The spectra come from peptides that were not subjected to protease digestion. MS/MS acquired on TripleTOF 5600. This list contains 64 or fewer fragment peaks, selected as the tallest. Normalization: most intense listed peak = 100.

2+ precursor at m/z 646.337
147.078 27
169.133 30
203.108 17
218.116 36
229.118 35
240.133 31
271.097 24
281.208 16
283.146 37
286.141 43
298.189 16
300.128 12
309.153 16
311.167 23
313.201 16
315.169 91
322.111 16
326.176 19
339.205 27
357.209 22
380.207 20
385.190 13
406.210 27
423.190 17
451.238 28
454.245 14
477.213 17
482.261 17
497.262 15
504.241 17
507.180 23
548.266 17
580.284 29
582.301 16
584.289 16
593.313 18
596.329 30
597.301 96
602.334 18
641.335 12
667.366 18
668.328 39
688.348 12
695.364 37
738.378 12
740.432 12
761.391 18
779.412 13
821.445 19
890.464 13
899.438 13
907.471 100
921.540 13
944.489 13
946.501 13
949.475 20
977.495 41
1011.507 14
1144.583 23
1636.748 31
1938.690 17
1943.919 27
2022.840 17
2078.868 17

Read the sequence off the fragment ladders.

Precursor: m/z 646.337; charge: 2+; neutral mass: 1290.659 Da.

y series, read from the C-terminus, beginning at water plus a proton (19.018):
y1 147.078: +128.060 = Q
y2 218.116: +71.038 = A
y3 315.169: +97.053 = P
y(n) 597.301: +282.132 = a gap, not read here
y(n) 668.328: +71.027 = A
y(n) 907.471: +239.143 = a gap, not read here
MH+ exceeds the last y ion by 384.20, corresponding to a gap, not read here

b series read N-terminus first; origin at a proton (1.007):
b2 229.118: +228.111 = a gap that fits D + L/I, or E + V, or M + P (order open)
b3 286.141: +57.023 = G
b5 482.261: +196.120 = a gap that fits P + V (order open)
b(n) 695.364: +213.103 = a gap that fits G + R, or N + V (order open)
b(n) 977.495: +282.131 = a gap, not read here
Last b ion to MH+ minus water: 296.16 = a gap, not read here

Given the precursor mass, the b ion at 286.141 and the y ion at 907.471 break bonds that are 99.06 apart: V
Given the precursor mass, the b ion at 482.261 and the y ion at 907.471 break bonds that are 97.06 apart: P
Given the precursor mass, the b ion at 482.261 and the y ion at 668.328 break bonds that are 142.09 apart: a gap consistent with A + A

That gives [228.111]GVP[142.09]A[282.131]PAQ; these steps do not settle the rest.

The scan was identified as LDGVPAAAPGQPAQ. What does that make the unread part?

LD weighs 228.111, for the gap of 228.111.
AA weighs 142.074, for the gap of 142.09.
PGQ weighs 282.133, for the gap of 282.131.
Calculated mass 1290.657 Da; observed 1290.659 Da.

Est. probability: 0.99
Ion assignments:
y10: 907.471
y6: 597.301
y3: 315.169
b3: 286.141
b11: 977.495
y7: 668.328
b8: 695.364
int. PGQ: 283.146
y2: 218.116
b2: 229.118
int. PAA: 240.133
y6-NH3: 580.284
int. PGQPA: 451.238
int. VPAA: 339.205
y1: 147.078
int. PAAA: 311.167
b5: 482.261
y10-NH3: 890.464